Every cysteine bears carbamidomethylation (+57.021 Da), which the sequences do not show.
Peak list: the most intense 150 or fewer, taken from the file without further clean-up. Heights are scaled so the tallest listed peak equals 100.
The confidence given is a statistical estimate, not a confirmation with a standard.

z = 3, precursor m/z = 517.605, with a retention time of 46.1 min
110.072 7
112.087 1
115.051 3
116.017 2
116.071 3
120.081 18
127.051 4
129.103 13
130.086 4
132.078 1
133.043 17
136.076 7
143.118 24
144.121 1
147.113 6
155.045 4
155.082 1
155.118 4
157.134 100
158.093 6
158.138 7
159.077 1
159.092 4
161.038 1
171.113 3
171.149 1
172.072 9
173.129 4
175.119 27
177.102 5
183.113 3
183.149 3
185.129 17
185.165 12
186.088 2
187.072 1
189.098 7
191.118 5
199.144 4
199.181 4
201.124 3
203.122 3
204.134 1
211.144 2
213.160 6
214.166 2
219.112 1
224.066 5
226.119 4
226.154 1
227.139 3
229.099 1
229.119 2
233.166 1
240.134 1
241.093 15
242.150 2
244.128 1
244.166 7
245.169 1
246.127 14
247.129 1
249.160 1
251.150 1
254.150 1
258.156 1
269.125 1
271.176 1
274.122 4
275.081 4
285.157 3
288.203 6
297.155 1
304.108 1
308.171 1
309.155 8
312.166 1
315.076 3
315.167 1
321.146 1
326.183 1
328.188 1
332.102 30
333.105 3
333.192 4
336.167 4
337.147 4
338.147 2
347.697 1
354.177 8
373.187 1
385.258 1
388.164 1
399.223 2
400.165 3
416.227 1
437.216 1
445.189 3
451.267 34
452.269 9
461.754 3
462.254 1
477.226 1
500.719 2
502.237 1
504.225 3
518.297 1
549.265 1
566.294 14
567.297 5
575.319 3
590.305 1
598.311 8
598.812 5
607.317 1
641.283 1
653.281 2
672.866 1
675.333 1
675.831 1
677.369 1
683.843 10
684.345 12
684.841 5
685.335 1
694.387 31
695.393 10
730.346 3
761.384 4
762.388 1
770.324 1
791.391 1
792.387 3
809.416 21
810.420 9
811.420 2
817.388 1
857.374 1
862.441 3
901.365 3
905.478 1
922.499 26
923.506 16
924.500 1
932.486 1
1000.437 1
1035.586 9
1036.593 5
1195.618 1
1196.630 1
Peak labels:
- 157.134: a2
- 451.267: y3
- 694.387: y5
- 332.102: int. GNC
- 175.119: y1
- 922.499: y7
- 143.118: int. LG-CO
- 809.416: y6
- 185.129: b2
- 133.043: immonium C(cam)
- 923.506: y7 iso1
- 566.294: y4
- 246.127: int. CI-CO
- 684.345: y11++ iso1
- 683.843: y11++
- 695.393: y5 iso1
- 1035.586: y8
- 452.269: y3 iso1
- 172.072: int. GN
- 810.420: y6 iso1
- 598.311: y9++
- 158.138: a2 iso1
- 136.076: immonium Y
- 158.093: y1-NH3
- 288.203: y2
- 1036.593: y8 iso1
- 567.297: y4 iso1
- 598.812: y9++ iso1
- 684.841: y11++ iso2
- 275.081: int. NC
- 274.122: int. CI
- 201.124: int. LD-CO
- 333.105: int. GNC iso1
- 285.157: int. LGN
- 171.113: int. LG
- 445.189: int. LGNC
- 461.754: y7++
- 792.387: y6-NH3
- 229.119: int. LD
- 242.150: b3
- 811.420: y6 iso2
- 144.121: int. LG-CO iso1
- 462.254: y7++ iso1
- 244.128: int. DK
- 271.176: y2-NH3
- 388.164: int. NCI
- 1196.630: y9 iso1
- 502.237: int. CILD
- 675.831: y11-NH3++ iso1
- 1195.618: y9
- 905.478: y7-NH3
- 675.333: y11-NH3++
- 112.087: immonium R-NH3
- 347.697: y5++
- 247.129: int. CI-CO iso1
- 549.265: y4-NH3
Call: ALGNCILDKDYLR
Assignment confidence: 0.99
Chemical formula: C67H111N19O21S
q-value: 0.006
Protein's organism: Homo sapiens
Observed mass: 1549.793 Da
Specificity: one end was not made by the enzyme

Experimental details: Derived from Homo sapiens. Conditions of this sample: strain: HEK293T; material: cells; genotype: control shRNA; treatment: RAD52-FLAG bait; extract: anti-FLAG immunoprecipitation. Digested with trypsin. The peptide ions were fragmented by HCD; the mass spectrometer was Q Exactive.